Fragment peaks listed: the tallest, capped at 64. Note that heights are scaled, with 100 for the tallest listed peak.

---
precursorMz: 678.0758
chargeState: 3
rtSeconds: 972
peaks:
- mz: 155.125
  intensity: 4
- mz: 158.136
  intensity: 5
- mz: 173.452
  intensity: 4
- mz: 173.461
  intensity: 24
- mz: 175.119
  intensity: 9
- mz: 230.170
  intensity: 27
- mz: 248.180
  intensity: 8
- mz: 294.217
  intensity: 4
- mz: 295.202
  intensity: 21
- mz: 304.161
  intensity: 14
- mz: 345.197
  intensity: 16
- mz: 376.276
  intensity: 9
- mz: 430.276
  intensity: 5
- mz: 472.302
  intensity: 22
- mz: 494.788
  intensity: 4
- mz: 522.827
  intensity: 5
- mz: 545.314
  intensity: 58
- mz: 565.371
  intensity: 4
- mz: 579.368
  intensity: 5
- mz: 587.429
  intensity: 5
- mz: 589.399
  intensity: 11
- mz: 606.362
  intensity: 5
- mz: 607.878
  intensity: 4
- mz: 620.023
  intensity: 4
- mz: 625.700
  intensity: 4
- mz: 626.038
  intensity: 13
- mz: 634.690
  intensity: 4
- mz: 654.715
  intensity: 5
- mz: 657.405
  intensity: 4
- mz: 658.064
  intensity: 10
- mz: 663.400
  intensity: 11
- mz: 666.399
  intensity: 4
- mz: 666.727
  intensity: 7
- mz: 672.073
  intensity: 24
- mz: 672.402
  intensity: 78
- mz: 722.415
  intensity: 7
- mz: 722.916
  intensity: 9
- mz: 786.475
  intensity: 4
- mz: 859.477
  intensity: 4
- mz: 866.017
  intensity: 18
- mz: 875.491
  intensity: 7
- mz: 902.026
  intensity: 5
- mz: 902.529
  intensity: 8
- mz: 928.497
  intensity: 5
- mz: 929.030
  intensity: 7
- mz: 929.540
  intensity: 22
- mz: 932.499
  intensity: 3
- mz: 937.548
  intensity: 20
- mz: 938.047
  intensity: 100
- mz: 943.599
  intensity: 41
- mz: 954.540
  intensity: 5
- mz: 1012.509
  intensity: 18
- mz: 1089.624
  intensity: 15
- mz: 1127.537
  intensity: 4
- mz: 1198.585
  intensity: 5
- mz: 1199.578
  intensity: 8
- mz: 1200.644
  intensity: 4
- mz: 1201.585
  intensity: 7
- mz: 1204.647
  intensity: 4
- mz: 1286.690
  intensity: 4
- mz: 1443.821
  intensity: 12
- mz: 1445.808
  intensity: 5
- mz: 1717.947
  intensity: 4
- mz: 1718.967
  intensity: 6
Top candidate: (+229.16)-K(+229.16)QLDTLGNDK(+229.16)GR (firm, 99%)
Modifications: a TMT 6/10/11-plex tag on the N-terminus, a TMT 6/10/11-plex tag on K1 and a TMT 6/10/11-plex tag on K10
Precursor error: +0.5 ppm
Bond coverage: 8 of 11
Protein match: Keratin, type II cytoskeletal 4 (KRT4, P19013)
Protein's organism: Homo sapiens
Precursor neutral mass: 2031.206 Da
Fragment annotation:
  672.402 prec-NH3+++
  545.314 y8++
  943.599 b4
  230.170 intact tag
  672.073 prec-H2O+++
  472.302 b4++
  295.202 y3++
  1089.624 y8
  1443.821 b9
  589.399 y3
  175.119 y1
  722.916 b9++ M+1
  722.415 b9++
  875.491 y6
  587.429 b1
  522.827 b5++
  579.368 b6++
  607.878 b7++
  494.788 y7++
  1204.647 y9
  294.217 b1++

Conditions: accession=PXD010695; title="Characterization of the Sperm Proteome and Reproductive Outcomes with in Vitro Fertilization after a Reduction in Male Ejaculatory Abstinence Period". In terms of species, the sample is from Homo sapiens. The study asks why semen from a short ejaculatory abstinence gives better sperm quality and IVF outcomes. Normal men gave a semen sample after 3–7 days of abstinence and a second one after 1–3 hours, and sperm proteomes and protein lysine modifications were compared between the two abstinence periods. Conditions of this sample: material: sperm from semen; clinical group: normal. Proteins were subjected to digestion with trypsin. Mass spectrometer: Orbitrap Fusion. Fragmentation method: HCD.